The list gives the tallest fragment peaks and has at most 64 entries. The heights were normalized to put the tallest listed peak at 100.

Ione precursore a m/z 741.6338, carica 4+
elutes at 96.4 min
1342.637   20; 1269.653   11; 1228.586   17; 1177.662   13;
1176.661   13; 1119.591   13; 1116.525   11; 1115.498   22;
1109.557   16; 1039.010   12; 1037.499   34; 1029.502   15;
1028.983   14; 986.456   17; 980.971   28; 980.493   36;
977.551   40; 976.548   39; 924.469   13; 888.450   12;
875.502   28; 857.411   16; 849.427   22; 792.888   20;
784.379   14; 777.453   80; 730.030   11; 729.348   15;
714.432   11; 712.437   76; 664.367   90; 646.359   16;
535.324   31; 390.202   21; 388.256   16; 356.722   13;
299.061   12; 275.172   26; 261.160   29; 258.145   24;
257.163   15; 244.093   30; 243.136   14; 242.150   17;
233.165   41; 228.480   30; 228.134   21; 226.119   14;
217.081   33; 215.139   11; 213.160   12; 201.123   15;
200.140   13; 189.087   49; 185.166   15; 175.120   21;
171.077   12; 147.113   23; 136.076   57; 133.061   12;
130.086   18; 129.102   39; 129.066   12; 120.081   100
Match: SENERLQEELNKNLFDNLIEFLQK, 0.99
Molecular formula: C130H207N35O44; Calculated mass: 2962.5036 Da; Matched intensity: 56%; Bonds covered: 16 of 23; From protein: Origin recognition complex subunit 3 (ORC3, Q9UBD5); Order not fixed by the main ion series: S1-E2, N3-L6, K12-N13, F15-N17
Assigned peaks:
147.113	y(1)
275.172	y(2)
388.256	y(3)
535.324	y(4)
664.367	y(5)
777.453	y(6)
217.081	b(2)
729.348	b(6)
857.411	b(7)
986.456	b(8)
1115.498	b(9)
1228.586	b(10)
1342.637	b(11)
792.888	b(13)++
849.427	b(14)++
1037.499	b(17)++
129.102	y(1)-H2O
130.086	y(1)-NH3
257.163	y(2)-H2O
258.145	y(2)-NH3
646.359	y(5)-H2O
784.379	b(13)-NH3++
1028.983	b(17)-NH3++
189.087	a(2)
200.140	internal-LN-CO
215.139	internal-EL-CO
228.134	internal-LN
242.150	internal-LQ
243.136	internal-EL
244.093	internal-EN
390.202	internal-IEF
120.081	imm F
Apparently also in the isolation window: LFAGALAGTTAASLTYPLDLVR (3+, m/z 741.08): y(1) 175.120, b(2) 261.160, y(6) 712.437, y(7) 875.502, y(8) 976.548, y(10) 1176.661

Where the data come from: Organism(s): Homo sapiens. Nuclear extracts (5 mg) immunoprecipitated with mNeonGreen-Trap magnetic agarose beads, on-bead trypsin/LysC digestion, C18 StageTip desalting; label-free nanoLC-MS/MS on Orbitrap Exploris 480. Sample conditions: strain: HEK-293T; material: nuclear extract; extract: mNeonGreen-Trap immunoprecipitation. enzyme=trypsin. The fragmentation method was HCD, and the measurements were made on Orbitrap Exploris 480.